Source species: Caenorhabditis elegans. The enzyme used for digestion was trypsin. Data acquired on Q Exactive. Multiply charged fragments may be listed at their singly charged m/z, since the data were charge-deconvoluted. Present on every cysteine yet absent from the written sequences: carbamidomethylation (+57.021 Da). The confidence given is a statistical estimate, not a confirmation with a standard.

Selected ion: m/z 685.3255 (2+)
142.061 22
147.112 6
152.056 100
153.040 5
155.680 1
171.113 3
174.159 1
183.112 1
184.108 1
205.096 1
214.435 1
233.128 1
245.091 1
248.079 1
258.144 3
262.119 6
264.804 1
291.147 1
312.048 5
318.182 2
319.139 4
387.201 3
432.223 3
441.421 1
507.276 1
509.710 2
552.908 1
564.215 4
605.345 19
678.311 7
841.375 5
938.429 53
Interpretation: LGFNPYGDMVEK
Conf.: confident, 99%
Mods: none; Molecular formula: C62H92N14O19S; Monoisotopic mass: 1368.6384 Da; Share of listed intensity explained: 33%; Bonds covered: 6 of 11; Residues the ladder does not order: L1-G2, G7-E11
Peak identities: y1 = 147.11; b2 = 171.11; y2-H2O = 258.14; b3 = 318.18; internal GFN = 319.14; b4 = 432.22; internal PYGDM = 564.22; y6 = 678.31; y7 = 841.38; y8 = 938.43